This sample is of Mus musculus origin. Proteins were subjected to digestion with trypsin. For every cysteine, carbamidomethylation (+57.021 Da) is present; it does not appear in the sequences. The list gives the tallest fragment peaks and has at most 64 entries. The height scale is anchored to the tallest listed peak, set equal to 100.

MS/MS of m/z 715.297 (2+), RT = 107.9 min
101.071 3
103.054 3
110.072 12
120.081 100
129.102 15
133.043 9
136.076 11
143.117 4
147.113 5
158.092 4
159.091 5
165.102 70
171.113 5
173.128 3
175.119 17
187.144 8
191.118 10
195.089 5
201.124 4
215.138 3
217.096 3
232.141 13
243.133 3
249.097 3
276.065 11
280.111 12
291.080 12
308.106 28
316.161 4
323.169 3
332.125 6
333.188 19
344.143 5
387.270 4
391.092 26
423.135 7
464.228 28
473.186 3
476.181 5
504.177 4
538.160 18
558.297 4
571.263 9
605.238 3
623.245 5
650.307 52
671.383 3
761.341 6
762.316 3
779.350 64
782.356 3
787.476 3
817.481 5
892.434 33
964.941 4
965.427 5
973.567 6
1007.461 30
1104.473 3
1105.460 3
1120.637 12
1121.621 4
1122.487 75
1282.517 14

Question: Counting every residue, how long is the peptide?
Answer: 11 residues long.

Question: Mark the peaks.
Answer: 175.119 = y1 +R, 232.141 = y2 +G, 333.188 = y3 +T, 464.228 = y4 +M, 650.307 = y5 +W, 779.350 = y6 +E, 892.434 = y7 +I, 1007.461 = y8 +D, 1122.487 = y9 +D, 1282.517 = y10 +C, 308.106 = b2 +FC, 423.135 = b3 +D, 538.160 = b4 +D, 158.092 = y1-NH3, 316.161 = y3-NH3, 761.341 = y6-H2O, 762.316 = y6-NH3, 1104.473 = y9-H2O, 1105.460 = y9-NH3, 280.111 = a2, 215.138 = int(IE-CO), 243.133 = int(IE), 276.065 = int(CD), 344.143 = int(DDI), 391.092 = int(CDD), 473.186 = int(DDIE), 504.177 = int(CDDI), 120.081 = imm F, 133.043 = imm C(cam), 159.091 = imm W

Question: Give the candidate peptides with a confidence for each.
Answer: FCDDIEWMTGR [0.99]

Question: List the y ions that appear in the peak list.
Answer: y1, y2, y3, y4, y5, y6, y7, y8, y9 and y10.